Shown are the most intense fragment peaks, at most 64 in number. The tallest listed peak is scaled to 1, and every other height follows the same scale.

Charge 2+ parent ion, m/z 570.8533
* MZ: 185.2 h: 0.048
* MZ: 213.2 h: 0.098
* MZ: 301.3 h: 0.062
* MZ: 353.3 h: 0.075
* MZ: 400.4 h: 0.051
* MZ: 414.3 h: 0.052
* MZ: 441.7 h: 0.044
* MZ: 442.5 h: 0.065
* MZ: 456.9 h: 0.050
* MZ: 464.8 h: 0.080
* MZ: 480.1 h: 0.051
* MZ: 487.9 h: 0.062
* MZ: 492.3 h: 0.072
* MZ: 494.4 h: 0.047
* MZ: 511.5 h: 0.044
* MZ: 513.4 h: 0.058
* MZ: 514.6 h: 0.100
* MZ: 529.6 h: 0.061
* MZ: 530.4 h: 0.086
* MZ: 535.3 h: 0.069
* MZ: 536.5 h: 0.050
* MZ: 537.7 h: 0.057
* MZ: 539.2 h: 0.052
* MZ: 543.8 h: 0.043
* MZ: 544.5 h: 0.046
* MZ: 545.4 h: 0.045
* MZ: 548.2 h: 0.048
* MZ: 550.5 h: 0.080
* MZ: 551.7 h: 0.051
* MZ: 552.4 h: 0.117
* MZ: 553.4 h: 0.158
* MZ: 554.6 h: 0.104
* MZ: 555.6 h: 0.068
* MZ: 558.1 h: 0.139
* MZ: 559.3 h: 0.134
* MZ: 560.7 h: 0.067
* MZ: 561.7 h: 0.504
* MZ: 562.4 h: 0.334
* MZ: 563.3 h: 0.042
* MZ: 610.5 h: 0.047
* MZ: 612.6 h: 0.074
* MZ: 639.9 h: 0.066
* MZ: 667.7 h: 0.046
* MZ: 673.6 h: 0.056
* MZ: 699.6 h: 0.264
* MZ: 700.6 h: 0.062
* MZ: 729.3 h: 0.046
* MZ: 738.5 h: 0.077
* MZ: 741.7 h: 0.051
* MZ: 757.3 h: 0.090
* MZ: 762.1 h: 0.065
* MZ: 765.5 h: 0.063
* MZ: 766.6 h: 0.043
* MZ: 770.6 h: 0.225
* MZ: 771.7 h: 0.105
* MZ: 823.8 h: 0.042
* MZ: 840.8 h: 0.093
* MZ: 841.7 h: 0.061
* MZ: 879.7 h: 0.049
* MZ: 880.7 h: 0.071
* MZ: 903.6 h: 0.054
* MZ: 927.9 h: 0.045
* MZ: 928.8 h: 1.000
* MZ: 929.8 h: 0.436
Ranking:
1. VISAASVIVGPK - secure
Modified residues: none
Monoisotopic mass: 1139.6914 Da
Precursor error: +0.6 ppm
Bond coverage: 7 of 11
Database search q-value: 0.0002
Identified fragments: 213.2 [b2], 301.3 [y3], 353.3 [b4-H2O], 400.4 [y4], 414.3 [a5], 442.5 [b5], 464.8 [y10++], 511.5 [b6-H2O], 513.4 [y5], 529.6 [b6], 561.7 [prec-H2O++], 610.5 [b7-H2O], 612.6 [y6], 699.6 [y7], 700.6 [y7 iso1], 741.7 [b8], 770.6 [y8], 771.7 [y8 iso1], 840.8 [b9], 879.7 [b10-H2O], 928.8 [y10], 929.8 [y10 iso1]

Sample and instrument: The sample comes from Selaginella moellendorffii. Sample conditions: run type: fraction series; material: green tissue; extract: native protein extract, size exclusion chromatography; fraction: SEC fraction 06. Protease for the digest: trypsin. Source instrument: Orbitrap Fusion Lumos. Expect fragment mass errors of up to 0.5 m/z.